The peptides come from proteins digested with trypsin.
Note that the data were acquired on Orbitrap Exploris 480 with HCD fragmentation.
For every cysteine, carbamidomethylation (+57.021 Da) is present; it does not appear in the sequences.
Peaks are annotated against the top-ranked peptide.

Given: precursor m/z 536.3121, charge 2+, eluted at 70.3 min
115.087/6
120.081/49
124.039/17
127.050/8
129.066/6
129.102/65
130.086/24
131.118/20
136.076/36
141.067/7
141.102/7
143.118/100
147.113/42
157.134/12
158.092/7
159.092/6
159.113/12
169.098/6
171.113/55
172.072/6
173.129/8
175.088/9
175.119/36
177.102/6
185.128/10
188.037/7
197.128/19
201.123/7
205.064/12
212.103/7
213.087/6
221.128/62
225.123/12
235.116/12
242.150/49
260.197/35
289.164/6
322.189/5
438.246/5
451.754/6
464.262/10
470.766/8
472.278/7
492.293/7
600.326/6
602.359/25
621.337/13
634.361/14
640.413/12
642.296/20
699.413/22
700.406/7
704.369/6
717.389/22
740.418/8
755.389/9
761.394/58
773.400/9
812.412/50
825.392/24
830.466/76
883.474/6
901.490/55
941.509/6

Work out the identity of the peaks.
m/z 175.119: y1+ +R
m/z 289.164: y2+ +N
m/z 602.359: y5+ +TVL
m/z 717.389: y6+ +D
m/z 830.466: y7+ +I
m/z 242.150: b2+ +IQ
m/z 158.092: y1-NH3+
m/z 941.509: y8-NH3+
m/z 470.766: y8-H2O++
m/z 225.123: b2-NH3+

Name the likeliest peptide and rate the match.
IQIDTVLNR
Assignment confidence: 99%